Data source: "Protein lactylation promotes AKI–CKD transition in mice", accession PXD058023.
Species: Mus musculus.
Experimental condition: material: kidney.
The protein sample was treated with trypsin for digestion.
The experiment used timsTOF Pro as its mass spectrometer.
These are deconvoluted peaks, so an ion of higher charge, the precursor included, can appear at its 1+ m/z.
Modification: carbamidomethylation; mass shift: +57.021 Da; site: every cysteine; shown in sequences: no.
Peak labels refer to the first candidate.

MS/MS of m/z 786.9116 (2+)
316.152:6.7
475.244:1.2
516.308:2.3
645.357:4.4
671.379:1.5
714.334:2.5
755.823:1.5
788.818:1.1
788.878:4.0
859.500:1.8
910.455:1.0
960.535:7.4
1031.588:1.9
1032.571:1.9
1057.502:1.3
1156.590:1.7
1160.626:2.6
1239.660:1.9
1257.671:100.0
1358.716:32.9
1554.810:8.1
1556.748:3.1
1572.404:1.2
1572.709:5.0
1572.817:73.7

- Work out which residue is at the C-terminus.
  The residue is arginine (R).

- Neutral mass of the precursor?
  Mass (neutral) 1571.809 Da, computed as (m/z − 1.00728) × 2.

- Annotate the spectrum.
  b3 = 316.152 | y4 = 516.308 | y5 = 645.357 | b7 = 714.334 | y6 = 859.500 | b8-H2O = 910.455 | y7 = 960.535 | y8 = 1031.588 | b9 = 1057.502 | b10 = 1156.590 | y9 = 1160.626 | y10-H2O = 1239.660 | y10 = 1257.671 | y11 = 1358.716 | precursor = 1572.817

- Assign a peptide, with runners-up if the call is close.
  DVTPEATK(+86.04)EVIER 0.90

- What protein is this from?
  Gephyrin (Gphn, Q8BUV3), residues 94 to 106.

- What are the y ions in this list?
  y4, y5, y6, y7, y8, y9, y10 and y11.